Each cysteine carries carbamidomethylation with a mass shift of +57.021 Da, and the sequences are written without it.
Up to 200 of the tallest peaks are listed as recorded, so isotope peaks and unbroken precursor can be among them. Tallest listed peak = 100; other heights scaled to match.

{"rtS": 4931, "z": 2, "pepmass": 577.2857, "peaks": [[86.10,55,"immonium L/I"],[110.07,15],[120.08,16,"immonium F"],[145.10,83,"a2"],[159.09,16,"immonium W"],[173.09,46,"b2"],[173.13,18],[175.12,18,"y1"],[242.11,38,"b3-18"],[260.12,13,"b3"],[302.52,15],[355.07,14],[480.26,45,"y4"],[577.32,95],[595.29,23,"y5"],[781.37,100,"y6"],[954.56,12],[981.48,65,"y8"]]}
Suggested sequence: TASIWDAFSR (prob. 99%)
PTMs: none | Theoretical neutral mass: 1152.5564 Da | Precursor mass error: +0.4 ppm | Bond coverage: 6 of 9 | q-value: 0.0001 | Neutral mass: 1152.557 Da | Stretches of unproven order: T1-A2, A7-S9

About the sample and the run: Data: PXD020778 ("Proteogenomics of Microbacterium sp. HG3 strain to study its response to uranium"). The origin of the sample is Microbacterium sp. The proteins had been digested by trypsin. Measurements were performed with Q Exactive HF as the instrument.